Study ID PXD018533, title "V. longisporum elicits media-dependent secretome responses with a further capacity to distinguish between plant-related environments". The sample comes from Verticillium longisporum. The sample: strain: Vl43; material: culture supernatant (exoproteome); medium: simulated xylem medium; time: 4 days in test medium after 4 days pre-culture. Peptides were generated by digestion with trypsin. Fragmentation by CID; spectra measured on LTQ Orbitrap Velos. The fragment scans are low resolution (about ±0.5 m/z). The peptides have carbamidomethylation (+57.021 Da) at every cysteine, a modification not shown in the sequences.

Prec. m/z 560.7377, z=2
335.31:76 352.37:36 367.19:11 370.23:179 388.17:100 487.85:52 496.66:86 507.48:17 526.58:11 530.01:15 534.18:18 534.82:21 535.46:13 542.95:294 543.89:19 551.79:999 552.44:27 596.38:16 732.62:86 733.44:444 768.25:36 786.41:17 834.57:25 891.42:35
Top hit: GATGTPQ[+0.9840]GDCR
Confidence in the match: 95%
Calculated mass: 1119.4615 Da | Explained intensity: 78% | Backbone bonds with an ion: 5 of 10 | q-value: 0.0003 | Measured neutral mass: 1119.461 Da
Marked peaks: 551.79 (parent-H2O 2+); 733.44 (y6); 370.23 (b5-H2O); 388.17 (b5); 496.66 (y9 2+); 335.31 (y2); 487.85 (y9-H2O 2+); 768.25 (b9-H2O); 891.42 (y8); 834.57 (y7); 786.41 (b9)